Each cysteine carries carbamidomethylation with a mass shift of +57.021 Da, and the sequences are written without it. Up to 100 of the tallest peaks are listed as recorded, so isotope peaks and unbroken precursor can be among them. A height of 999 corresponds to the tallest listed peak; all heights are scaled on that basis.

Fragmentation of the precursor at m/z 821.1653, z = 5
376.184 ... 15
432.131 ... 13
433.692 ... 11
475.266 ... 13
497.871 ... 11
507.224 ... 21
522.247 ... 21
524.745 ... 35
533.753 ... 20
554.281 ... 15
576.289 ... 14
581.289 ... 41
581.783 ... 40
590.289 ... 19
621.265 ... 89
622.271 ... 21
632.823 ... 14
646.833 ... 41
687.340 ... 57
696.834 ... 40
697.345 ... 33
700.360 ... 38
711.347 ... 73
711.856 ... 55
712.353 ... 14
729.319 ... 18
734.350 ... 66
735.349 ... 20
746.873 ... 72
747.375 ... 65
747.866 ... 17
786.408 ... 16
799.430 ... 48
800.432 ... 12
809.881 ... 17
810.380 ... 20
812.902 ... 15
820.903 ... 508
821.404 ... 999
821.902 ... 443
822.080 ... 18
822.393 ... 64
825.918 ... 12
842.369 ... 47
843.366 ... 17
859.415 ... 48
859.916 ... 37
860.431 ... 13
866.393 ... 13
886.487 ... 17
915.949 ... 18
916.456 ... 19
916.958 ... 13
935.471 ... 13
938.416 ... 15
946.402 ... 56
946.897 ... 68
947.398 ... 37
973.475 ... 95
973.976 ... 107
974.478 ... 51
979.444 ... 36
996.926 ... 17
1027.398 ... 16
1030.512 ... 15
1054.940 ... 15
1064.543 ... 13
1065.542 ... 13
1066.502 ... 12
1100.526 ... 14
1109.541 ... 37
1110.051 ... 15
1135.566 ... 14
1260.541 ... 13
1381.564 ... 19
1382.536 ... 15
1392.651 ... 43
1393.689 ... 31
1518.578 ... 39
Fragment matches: y3 +DNK (376.184), y4 +M (507.224), y5 +N (621.265), y6 +I (734.350), y13 (1518.578), y16++ +PYL (946.402), y17++ +T (996.926), b7 (729.319), b8++ +H (433.692), b10 +LS (1066.502), b10++ (533.753), b11++ +I (590.289), b12++ +L (646.833), b13++ +E (711.347), b14++ +A (746.873), b10-H2O++ (524.745), b11-H2O++ (581.289), b11-NH3++ (581.783), y5 13C (622.271), y6 13C (735.349), b14++ 13C (747.375), y16++ 13C (946.897), y16++ 13C2 (947.398)
Ranking:
1) NDKAANDHLSILEAWSDNDTPYLHDDGDNMINMDNK (fairly high, 90%)
Monoisotopic mass: 4100.7753 Da | Precursor error: +3.6 ppm | Explained intensity: 21% | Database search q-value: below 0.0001 | Order not shown by the fragments: N1-D7, L9-S10, W15-D19, P21-L23, H24-M30, D34-K36

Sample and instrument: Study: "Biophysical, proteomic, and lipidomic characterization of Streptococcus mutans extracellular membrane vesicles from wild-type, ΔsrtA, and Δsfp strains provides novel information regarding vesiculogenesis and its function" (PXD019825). The sample is from Streptococcus mutans serotype C. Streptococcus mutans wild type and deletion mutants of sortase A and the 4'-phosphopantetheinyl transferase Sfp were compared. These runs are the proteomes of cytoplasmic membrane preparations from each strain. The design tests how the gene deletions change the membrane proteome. The sample: material: cytoplasmic membrane; medium: Terleckyj defined medium; genotype: srtA deletion. For digestion, trypsin was used. Analysis was carried out on Q Exactive HF.